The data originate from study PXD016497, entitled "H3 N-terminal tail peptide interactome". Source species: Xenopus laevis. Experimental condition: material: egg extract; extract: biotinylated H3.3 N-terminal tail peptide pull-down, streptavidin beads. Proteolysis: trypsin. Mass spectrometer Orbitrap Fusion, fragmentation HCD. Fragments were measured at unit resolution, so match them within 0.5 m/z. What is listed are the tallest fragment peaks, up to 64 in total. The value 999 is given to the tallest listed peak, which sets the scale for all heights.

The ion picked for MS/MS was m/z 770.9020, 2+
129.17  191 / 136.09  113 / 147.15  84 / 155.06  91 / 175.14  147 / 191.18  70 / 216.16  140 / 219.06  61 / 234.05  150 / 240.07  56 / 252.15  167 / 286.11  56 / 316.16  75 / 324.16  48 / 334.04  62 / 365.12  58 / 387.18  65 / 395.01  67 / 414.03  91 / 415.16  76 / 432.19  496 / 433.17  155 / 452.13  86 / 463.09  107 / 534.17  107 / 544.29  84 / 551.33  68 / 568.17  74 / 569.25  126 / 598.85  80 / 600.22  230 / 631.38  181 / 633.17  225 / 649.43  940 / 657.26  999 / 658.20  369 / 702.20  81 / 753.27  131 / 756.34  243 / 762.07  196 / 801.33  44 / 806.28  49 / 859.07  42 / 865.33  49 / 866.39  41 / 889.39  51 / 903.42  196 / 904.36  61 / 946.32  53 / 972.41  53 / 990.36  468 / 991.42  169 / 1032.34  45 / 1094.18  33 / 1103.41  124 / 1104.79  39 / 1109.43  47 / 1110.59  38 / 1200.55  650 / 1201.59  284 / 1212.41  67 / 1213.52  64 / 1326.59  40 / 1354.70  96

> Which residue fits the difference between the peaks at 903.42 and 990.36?
Gap: 86.94 | Match: serine (S) | Residue mass: 87.03

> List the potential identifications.
  VSGPPLSTEEQLQR (secure, 99%)

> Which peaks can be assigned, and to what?
649.43	y11++
1200.55	y10
990.36	y8
1201.59	y10 isotope
903.42	y7
762.07	precursor-H2O++
991.42	y8 isotope
175.14	y1
216.16	a3
1103.41	y9
1354.70	y12
452.13	y7++
544.29	y4
551.33	b6
904.36	y7 isotope
286.11	y2-NH3
972.41	y8-H2O

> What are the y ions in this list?
y1, y4, y7, y8, y9, y10, y11 and y12.

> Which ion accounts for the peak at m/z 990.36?
At m/z 990.36: y8, corresponding to the last 8 residues (STEEQLQR), charge 1+.

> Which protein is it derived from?
Baculoviral IAP repeat-containing protein 7-B (birc7-b, A9ULZ2), residues 278 to 291.

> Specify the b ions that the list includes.
b6.